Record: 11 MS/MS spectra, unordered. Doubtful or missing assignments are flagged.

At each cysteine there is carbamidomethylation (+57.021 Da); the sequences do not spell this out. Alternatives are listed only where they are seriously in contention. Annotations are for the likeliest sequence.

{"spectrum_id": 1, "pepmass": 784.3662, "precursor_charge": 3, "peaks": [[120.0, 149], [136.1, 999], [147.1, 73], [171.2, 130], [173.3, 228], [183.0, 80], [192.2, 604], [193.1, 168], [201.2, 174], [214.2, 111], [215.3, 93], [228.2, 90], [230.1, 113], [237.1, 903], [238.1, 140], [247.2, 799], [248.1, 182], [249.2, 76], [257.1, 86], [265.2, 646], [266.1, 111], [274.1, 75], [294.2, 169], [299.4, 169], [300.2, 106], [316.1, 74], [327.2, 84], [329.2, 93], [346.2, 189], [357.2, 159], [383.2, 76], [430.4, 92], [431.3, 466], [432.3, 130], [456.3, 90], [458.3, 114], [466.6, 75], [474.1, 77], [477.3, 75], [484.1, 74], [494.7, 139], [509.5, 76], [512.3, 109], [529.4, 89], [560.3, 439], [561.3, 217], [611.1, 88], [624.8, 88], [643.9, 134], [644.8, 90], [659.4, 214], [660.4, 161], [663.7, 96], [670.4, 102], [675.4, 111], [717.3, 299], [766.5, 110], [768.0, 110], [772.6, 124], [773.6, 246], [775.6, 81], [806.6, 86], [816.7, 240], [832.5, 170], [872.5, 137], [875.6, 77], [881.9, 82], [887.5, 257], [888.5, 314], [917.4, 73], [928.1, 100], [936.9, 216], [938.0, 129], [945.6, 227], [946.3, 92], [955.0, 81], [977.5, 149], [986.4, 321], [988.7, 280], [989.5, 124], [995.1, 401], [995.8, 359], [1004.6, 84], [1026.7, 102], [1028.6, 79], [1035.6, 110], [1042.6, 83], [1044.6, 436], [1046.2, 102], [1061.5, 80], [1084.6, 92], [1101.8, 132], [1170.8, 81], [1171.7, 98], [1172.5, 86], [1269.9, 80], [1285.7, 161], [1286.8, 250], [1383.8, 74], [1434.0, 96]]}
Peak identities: y1 at 147.1, y2 at 294.2, y3 at 431.3, y4 at 560.3, y5 at 659.4, y6 at 772.6, y7 at 887.5, y8 at 988.7, y9 at 1101.8, y11 at 1383.8, y13^2+ at 816.7, b2 at 265.2, y9-NH3 at 1084.6, y11-H3PO4 at 1285.7, y15-H3PO4^2+ at 888.5, y16-H3PO4^2+ at 917.4, y17-H3PO4^2+ at 945.6, b2-H2O at 247.2, b3-H2O at 346.2, a2 at 237.1, F immonium at 120.0, Y immonium at 136.1, y3 iso1 at 432.3, y4 iso1 at 561.3, y8 iso1 at 989.5
Top candidate: YTVGGLETFDS(+79.97)LTDLVEHFK
Probability: 0.90
Other candidates: YTVGGLET(+79.97)FDSLTDLVEHFK - 0.05
Calculated mass: 2350.0770 Da
Cleavages seen: 12 of 19
Taxon: Homo sapiens

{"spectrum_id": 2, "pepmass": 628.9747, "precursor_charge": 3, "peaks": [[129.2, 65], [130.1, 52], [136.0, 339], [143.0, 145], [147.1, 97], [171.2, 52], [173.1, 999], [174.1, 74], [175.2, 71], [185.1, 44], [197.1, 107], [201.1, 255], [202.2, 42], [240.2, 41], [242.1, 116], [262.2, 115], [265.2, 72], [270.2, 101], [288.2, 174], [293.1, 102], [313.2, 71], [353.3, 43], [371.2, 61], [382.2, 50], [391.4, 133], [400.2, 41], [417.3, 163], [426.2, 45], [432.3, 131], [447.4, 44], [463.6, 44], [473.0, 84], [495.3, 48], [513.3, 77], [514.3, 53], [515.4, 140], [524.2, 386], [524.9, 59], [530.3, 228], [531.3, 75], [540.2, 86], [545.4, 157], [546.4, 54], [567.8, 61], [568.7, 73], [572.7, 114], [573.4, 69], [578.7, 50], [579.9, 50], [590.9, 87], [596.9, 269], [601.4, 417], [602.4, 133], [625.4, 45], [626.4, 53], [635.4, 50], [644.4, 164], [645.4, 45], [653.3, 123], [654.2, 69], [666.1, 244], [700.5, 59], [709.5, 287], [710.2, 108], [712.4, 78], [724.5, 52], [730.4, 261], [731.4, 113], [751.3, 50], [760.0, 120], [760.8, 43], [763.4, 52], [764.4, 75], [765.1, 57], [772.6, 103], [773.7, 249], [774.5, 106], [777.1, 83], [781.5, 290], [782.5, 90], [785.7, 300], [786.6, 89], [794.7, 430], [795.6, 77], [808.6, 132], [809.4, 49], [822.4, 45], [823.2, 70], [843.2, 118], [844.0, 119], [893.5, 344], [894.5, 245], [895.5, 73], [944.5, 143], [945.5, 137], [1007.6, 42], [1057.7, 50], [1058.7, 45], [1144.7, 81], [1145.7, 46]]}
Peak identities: y2 at 288.2, y3 at 417.3, y4 at 530.3, y5 at 601.4, y6 at 730.4, y7 at 893.5, b2 at 143.0, b3 at 242.1, b5 at 426.2, y2-H2O at 270.2, y3-NH3 at 400.2, y6-H2O at 712.4, b10-H3PO4 at 781.5, b10-H3PO4^2+ at 391.4, y15-H3PO4^2+ or y14^2+ at 773.7, Y immonium at 136.0, y4 iso1 at 531.3, y5 iso1 at 602.4, y6 iso1 at 731.4, b10-H3PO4 iso1 at 782.5
Top candidate: AAVPSGAS(+79.97)TGIYEALELR
Probability: 0.45
Other candidates: AAVPS(+79.97)GASTGIYEALELR - 0.30; AAVPSGAST(+79.97)GIYEALELR - 0.25

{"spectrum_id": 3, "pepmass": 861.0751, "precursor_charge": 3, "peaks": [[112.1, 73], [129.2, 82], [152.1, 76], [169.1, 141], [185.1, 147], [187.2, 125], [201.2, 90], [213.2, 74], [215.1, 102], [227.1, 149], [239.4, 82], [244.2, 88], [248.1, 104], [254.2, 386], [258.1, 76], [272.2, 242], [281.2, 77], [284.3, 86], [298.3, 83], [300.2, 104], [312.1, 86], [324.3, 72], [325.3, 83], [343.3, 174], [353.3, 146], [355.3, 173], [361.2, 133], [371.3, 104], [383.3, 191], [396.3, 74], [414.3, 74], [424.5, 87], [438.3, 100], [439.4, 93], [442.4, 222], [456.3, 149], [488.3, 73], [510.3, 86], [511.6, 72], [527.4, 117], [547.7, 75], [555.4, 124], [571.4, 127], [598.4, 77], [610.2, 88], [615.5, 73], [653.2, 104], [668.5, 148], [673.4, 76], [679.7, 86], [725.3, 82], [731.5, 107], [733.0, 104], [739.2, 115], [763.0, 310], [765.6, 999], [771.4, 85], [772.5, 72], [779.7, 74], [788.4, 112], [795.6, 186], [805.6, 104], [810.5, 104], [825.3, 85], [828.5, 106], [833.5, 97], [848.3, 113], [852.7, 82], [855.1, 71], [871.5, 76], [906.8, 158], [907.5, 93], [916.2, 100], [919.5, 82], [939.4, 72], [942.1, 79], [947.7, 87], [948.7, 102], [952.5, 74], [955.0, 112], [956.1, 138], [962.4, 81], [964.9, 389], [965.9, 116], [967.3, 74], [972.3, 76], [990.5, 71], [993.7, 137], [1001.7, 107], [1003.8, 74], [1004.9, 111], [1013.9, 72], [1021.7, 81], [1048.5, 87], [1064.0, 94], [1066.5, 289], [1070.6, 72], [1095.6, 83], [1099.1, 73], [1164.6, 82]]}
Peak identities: -
Top candidate: no peptide assigned

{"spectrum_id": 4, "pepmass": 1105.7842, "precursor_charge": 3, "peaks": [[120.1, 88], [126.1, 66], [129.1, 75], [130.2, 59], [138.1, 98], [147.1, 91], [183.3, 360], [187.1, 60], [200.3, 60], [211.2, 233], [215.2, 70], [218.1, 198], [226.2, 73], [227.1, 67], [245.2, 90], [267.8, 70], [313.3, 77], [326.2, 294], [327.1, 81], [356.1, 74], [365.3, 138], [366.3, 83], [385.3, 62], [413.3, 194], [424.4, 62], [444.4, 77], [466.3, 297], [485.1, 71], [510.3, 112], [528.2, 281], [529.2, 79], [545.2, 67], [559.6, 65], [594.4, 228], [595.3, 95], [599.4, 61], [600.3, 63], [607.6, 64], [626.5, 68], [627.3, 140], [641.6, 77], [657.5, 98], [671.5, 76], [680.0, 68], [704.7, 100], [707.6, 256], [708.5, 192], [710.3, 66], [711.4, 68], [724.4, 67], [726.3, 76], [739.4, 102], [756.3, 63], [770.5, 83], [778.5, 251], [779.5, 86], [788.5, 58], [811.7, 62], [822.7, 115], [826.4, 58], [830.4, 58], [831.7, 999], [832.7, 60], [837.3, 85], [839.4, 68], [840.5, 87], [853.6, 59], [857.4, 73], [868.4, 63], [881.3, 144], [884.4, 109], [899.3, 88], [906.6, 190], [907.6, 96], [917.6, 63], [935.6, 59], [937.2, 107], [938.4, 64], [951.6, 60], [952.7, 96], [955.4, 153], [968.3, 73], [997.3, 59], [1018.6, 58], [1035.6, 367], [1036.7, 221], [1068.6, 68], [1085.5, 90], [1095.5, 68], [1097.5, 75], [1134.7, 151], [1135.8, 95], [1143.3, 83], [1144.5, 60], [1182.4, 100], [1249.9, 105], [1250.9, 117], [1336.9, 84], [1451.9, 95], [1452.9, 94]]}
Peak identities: y1 at 147.1, y2 at 218.1, y3 at 365.3, y3^2+ at 183.3, y4 at 466.3, y5 at 594.4, y6 at 707.6, y7 at 778.5, y8 at 906.6, y9 at 1035.6, y10 at 1134.7, y13 at 1451.9, y15^2+ at 831.7, y16^2+ at 881.3, b9 at 1182.4, y1-H2O at 129.1, y2-H2O at 200.3, y9-NH3 at 1018.6, y15-H2O^2+ at 822.7, b7-H3PO4 at 826.4, b8-H3PO4 at 955.4, F immonium at 120.1, y5 iso1 at 595.3, y7 iso1 at 779.5, y8 iso1 at 907.6, y9 iso1 at 1036.7, y10 iso1 at 1135.8, y13 iso1 at 1452.9
Top candidate: ES(+79.97)PFSS(+79.97)EEEEEDVPLDSDVEQALQTFAK
Probability: 0.45
Other candidates: ES(+79.97)PFS(+79.97)SEEEEEDVPLDSDVEQALQTFAK - 0.40; ESPFS(+79.97)S(+79.97)EEEEEDVPLDSDVEQALQTFAK - 0.10
Taxon: Homo sapiens

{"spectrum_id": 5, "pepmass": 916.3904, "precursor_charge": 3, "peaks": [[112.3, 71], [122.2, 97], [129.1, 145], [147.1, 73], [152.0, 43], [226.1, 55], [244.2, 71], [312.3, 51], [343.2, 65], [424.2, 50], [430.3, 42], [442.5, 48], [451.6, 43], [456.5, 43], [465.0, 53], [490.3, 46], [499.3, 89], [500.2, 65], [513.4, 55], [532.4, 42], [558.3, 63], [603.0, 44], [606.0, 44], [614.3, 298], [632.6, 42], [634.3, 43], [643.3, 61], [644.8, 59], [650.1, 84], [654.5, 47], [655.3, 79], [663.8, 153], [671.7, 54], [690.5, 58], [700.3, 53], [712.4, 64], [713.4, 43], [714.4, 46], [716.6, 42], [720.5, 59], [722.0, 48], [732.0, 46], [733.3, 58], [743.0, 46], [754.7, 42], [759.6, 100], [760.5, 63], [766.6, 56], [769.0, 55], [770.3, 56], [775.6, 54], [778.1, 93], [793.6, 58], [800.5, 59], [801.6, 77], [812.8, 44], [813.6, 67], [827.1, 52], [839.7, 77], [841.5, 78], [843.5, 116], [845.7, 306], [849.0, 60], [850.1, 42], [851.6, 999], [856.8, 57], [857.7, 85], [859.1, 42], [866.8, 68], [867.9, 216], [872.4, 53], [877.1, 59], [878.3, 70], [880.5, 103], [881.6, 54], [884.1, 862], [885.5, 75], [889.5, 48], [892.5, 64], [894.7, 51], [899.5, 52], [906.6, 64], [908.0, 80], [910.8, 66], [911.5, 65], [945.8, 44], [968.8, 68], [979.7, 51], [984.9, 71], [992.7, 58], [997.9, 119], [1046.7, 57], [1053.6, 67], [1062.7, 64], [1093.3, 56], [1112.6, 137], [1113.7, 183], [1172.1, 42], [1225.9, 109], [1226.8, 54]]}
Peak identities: b5 at 558.3, b10 at 1112.6, b11^2+ at 614.3, b14^2+ at 778.1, y2-H3PO4 at 244.2, y3-H3PO4 at 343.2, y7-H3PO4 at 880.5, y21-H3PO4^2+ at 1225.9, y22-H2O^3+ at 867.9, b12^2+ or y16^3+ at 663.8, b18-NH3^2+ or b18-H2O^2+ at 997.9, precursor-H3PO4^3+ at 884.1
Top candidate: KANDESNEHSDVIDSQELS(+79.97)KVS(+79.97)R
Probability: 0.65
Other candidates: KANDESNEHSDVIDS(+79.97)QELSKVS(+79.97)R - 0.25
Taxon: Homo sapiens

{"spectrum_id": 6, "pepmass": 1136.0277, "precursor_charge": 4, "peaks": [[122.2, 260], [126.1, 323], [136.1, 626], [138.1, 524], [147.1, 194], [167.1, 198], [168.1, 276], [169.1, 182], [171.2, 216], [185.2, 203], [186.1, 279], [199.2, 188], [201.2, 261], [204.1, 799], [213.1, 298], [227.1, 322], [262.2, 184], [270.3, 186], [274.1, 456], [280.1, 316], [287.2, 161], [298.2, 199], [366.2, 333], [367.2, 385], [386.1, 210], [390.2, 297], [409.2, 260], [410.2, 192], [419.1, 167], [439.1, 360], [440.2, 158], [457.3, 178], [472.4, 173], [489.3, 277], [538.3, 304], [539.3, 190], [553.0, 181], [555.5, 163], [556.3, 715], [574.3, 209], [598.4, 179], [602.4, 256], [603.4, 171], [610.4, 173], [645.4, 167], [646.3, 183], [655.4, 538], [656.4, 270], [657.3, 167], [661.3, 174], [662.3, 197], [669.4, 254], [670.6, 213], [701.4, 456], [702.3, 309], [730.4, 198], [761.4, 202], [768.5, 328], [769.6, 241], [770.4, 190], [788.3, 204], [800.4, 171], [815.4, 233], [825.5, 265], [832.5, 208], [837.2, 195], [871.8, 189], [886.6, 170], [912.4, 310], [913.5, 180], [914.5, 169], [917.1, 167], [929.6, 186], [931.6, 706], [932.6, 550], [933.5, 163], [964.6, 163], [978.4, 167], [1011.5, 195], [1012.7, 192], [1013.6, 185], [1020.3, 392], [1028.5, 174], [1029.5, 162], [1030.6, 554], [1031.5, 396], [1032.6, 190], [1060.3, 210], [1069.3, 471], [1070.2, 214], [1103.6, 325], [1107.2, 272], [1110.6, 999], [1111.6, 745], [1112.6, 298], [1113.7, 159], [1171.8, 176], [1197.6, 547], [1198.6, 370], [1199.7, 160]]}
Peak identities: -
Top candidate: no confident match

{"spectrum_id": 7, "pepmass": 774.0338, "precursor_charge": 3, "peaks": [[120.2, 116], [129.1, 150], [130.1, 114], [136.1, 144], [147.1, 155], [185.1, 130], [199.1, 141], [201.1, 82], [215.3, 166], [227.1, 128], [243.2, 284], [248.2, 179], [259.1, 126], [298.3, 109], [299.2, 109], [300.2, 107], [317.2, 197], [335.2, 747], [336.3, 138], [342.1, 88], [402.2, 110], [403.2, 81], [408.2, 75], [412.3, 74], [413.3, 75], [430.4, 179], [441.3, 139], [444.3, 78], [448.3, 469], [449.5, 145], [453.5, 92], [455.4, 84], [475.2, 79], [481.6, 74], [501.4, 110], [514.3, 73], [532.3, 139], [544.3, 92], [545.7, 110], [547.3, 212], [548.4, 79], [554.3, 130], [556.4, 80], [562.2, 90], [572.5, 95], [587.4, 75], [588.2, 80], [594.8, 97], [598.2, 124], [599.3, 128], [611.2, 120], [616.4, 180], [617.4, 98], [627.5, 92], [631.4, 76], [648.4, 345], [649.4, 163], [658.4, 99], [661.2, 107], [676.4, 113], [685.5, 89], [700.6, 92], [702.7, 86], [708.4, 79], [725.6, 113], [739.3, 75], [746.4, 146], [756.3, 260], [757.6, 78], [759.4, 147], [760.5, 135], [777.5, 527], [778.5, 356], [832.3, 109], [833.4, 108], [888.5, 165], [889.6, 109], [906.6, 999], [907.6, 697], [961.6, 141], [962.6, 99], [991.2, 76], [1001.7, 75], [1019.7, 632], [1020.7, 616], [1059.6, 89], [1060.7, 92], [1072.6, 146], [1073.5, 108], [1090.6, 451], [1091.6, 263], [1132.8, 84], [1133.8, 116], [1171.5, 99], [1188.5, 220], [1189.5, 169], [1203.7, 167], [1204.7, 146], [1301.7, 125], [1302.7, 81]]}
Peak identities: y1 at 147.1, y2 at 248.2, y3 at 335.2, y4 at 448.3, y5 at 547.3, y6 at 648.4, y7 at 777.5, y8 at 906.6, y9 at 1019.7, y10 at 1132.8, b3 at 317.2, b6 at 616.4, b9 at 1059.6, b10 at 1188.5, b10^2+ at 594.8, b11 at 1301.7, y1-H2O at 129.1, y9-H2O at 1001.7, b3-H2O at 299.2, b4-H2O at 412.3, b4-NH3 at 413.3, b6-H2O at 598.2, b6-NH3 at 599.3, b10-H3PO4 at 1090.6, b4 or y4-H2O at 430.4, F immonium at 120.2, y4 iso1 at 449.5, y5 iso1 at 548.4, y6 iso1 at 649.4, y8 iso1 at 907.6, b10-H3PO4 iso1 at 1091.6, b10 iso1 at 1189.5, b11 iso1 at 1302.7
Top candidate: TSQIGES(+79.97)FEEILEETVISTK
Probability: 0.95
Calculated mass: 2319.0771 Da
Cleavages seen: 13 of 19
Taxon: Homo sapiens

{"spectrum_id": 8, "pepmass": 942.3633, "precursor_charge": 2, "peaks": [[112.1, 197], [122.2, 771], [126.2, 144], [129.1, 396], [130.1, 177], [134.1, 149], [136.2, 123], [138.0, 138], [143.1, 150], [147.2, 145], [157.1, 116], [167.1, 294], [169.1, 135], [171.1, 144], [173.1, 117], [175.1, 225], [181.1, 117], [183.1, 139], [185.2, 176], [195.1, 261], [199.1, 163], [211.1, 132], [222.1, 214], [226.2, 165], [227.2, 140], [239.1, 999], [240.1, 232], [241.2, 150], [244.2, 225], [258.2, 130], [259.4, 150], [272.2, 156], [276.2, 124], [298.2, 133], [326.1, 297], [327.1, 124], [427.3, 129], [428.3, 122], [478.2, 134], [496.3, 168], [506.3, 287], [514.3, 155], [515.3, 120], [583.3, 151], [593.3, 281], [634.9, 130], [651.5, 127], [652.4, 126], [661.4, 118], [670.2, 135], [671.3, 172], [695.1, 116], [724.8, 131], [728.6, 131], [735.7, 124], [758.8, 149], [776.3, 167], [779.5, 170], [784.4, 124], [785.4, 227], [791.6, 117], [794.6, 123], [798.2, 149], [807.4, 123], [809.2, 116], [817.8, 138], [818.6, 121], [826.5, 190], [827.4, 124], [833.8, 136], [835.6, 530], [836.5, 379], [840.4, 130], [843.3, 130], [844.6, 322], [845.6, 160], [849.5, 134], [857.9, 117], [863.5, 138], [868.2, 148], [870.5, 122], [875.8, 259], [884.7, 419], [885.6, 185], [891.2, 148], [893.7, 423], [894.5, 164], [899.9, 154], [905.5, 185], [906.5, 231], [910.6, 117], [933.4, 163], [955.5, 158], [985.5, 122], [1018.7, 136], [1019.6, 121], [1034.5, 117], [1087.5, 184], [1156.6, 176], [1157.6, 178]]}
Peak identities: y1 at 175.1, y4 at 506.3, y5 at 593.3, y7 at 779.5, b2 at 239.1, b3 at 326.1, b4 at 427.3, b5 at 514.3, y1-H2O at 157.1, b5-H2O at 496.3, b6-H2O at 583.3, b7-H3PO4 at 670.2, b9-H3PO4 at 840.4, a2 at 211.1, a3 at 298.2, precursor-H3PO4^2+ at 893.7, precursor-H2O^2+ at 933.4
Top candidate: THSTSSS(+79.97)LGS(+79.97)GESPFSR
Probability: 0.35
Other candidates: THSTSS(+79.97)SLGS(+79.97)GESPFSR - 0.35; THSTS(+79.97)SSLGS(+79.97)GESPFSR - 0.10; something else - 0.20

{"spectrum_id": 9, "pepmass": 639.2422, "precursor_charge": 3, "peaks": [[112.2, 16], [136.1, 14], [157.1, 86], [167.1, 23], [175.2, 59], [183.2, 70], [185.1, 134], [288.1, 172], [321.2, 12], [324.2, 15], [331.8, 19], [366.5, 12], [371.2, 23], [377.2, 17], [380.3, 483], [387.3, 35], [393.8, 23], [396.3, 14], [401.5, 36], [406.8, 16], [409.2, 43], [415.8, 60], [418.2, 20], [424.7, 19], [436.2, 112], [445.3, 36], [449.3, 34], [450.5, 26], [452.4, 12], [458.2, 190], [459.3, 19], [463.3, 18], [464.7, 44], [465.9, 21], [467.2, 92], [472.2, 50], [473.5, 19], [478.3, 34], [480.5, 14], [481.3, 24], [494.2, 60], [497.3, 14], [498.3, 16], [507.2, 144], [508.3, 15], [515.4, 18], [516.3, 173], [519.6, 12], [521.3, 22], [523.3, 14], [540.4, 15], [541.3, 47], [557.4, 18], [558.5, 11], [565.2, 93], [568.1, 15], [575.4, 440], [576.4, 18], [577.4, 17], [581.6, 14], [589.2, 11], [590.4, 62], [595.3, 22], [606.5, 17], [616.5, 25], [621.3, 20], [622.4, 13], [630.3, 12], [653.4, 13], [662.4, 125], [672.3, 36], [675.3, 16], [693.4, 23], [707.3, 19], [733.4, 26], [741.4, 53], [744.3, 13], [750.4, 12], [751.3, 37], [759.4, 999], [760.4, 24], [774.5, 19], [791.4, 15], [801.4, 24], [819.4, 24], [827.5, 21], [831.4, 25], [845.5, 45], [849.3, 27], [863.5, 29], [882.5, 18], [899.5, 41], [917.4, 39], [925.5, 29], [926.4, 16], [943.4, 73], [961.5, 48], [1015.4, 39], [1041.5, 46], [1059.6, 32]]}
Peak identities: y1 at 175.2, y4 at 478.3, y5 at 575.4, y5^2+ at 288.1, y6 at 662.4, y7 at 759.4, y7^2+ at 380.3, b3 at 436.2, b5 at 693.4, y1-H2O at 157.1, b5-H3PO4 at 595.3, b7-H3PO4 at 849.3, y5 iso1 at 576.4, y7 iso1 at 760.4
Top candidate: TS(+79.97)S(+79.97)KESS(+79.97)PIPSPTSDR
Probability: 0.20
Other candidates: TS(+79.97)SKES(+79.97)S(+79.97)PIPSPTSDR - 0.20; T(+79.97)S(+79.97)SKESS(+79.97)PIPSPTSDR - 0.15; T(+79.97)SS(+79.97)KESS(+79.97)PIPSPTSDR - 0.10; something else - 0.35

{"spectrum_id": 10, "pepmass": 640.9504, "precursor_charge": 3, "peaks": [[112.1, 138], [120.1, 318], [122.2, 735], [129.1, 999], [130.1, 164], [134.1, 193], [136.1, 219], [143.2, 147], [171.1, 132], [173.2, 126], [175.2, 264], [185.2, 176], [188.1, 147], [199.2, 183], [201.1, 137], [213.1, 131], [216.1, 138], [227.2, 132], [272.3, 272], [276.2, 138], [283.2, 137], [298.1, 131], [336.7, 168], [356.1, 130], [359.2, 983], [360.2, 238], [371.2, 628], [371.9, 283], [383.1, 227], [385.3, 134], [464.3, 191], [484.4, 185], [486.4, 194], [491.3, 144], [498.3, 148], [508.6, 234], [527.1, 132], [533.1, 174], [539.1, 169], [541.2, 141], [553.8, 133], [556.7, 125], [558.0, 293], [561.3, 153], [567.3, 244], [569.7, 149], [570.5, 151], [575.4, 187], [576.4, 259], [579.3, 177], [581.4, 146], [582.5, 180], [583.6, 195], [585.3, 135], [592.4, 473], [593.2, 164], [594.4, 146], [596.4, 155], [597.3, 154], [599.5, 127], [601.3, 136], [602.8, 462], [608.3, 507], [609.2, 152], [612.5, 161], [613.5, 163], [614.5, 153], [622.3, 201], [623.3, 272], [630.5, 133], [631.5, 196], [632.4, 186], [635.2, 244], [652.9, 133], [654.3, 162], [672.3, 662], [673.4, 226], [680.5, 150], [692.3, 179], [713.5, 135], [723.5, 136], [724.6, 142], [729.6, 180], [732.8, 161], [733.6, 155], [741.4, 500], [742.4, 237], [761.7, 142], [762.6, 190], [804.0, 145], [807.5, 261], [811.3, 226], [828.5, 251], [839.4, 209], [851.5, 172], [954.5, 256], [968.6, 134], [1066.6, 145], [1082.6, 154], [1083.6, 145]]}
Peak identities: y1 at 175.2, y3 at 359.2, y5 at 575.4, y7 at 839.4, y8^2+ at 484.4, y9^2+ at 558.0, y12^2+ at 729.6, y15^3+ at 602.8, b2 at 173.2, b4 at 464.3, b5 at 579.3, b6 at 692.3, b7 at 807.5, b8 at 954.5, b9 at 1082.6, b12^2+ at 724.6, y7-H3PO4 at 741.4, y7-H3PO4^2+ at 371.2, b3-H2O at 283.2, b5-H2O at 561.3, b10-H3PO4^2+ at 576.4, y6 or y11^2+ at 672.3, precursor-H3PO4^3+ at 608.3, F immonium at 120.1, Y immonium at 136.1, y3 iso1 at 360.2, y7-H3PO4 iso1 at 742.4
Top candidate: DGKYDLDFKS(+79.97)PTDPSR
Probability: 0.99
Calculated mass: 1919.8302 Da
Cleavages seen: 12 of 15
Taxon: Homo sapiens

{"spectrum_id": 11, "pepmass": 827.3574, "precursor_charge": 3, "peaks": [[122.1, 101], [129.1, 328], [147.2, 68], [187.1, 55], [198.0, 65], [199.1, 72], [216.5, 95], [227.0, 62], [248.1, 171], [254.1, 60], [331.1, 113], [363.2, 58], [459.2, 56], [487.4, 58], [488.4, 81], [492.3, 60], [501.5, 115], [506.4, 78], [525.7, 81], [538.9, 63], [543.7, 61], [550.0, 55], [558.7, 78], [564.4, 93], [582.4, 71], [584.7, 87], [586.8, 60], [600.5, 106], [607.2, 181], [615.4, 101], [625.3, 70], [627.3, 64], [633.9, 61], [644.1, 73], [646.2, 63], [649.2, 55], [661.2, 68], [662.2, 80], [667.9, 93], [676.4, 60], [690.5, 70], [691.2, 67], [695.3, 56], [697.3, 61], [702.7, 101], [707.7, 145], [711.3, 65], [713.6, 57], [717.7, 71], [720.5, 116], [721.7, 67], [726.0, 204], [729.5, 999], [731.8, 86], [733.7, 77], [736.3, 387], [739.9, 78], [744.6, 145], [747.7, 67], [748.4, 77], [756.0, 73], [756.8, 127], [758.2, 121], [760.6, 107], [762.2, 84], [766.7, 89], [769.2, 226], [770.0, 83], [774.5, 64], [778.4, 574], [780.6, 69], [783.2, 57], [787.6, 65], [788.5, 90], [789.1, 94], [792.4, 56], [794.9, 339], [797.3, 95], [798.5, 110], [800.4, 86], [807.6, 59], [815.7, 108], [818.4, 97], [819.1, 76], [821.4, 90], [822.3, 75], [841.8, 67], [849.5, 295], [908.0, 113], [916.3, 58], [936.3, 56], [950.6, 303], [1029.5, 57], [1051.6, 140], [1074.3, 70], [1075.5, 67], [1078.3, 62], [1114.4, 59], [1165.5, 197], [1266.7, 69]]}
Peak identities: y1 at 147.2, y2 at 248.1, y3 at 363.2, y4 at 492.3, y5 at 607.2, y6 at 736.3, y7 at 849.5, y8 at 950.6, y9 at 1051.6, y10 at 1165.5, y11 at 1266.7, y11^2+ at 633.9, b3 at 331.1, b5 at 487.4, b6 at 615.4, b7 at 744.6, b10^2+ at 564.4, y1-H2O at 129.1, b2-NH3 at 199.1, b10-H3PO4 at 1029.5, b11-H3PO4^2+ at 558.7, b14-H2O^2+ at 756.8, precursor-H3PO4^3+ at 794.9, precursor-H2O^3+ at 821.4
Top candidate: KSDGVKES(+79.97)SESTNTTIEDEDTK
Probability: 0.40
Other candidates: KSDGVKESS(+79.97)ESTNTTIEDEDTK - 0.25; KSDGVKESSES(+79.97)TNTTIEDEDTK - 0.25
Taxon: Homo sapiens

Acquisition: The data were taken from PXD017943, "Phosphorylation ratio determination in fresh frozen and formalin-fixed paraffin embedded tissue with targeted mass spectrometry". Sample species: Homo sapiens. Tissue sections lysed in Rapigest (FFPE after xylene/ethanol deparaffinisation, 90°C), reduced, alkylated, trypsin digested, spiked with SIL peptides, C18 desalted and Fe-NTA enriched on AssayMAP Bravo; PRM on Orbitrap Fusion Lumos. For these measurements the instrument was Orbitrap Fusion Lumos. MS2 resolution: low (0.5 m/z tolerance).